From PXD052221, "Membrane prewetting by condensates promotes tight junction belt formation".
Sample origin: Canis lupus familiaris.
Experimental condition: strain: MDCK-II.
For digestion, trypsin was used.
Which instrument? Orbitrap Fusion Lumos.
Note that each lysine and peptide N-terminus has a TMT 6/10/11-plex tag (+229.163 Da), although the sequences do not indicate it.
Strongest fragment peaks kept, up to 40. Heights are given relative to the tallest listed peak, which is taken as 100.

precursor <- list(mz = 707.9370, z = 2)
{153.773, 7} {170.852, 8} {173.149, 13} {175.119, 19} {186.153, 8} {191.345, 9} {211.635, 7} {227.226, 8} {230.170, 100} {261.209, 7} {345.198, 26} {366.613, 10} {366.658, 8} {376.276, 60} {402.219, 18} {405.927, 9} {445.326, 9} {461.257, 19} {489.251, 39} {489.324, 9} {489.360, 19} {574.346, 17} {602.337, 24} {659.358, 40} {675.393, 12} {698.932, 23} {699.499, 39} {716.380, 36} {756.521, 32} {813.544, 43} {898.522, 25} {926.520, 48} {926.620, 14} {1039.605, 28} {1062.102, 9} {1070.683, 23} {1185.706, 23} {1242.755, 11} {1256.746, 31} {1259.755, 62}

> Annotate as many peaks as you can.
y1	376.276
y2	489.360
y4	699.499
y5	756.521
y6	813.544
y7	926.620
y9	1070.683
b1	345.198
b2	402.219
b3	489.251
b4	602.337
b5	659.358
b6	716.380
b8	926.520
b9	1039.605
a3	461.257
a8	898.522
prec-H2O++	698.932
tag ion	230.170

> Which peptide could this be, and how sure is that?
DGSLGGPLLK (prob. 99%)

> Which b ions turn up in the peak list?
b1, b2, b3, b4, b5, b6, b8 and b9.

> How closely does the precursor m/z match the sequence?
Calc. m/z 707.9371, error -0.2 ppm.

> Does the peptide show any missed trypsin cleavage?
No, none.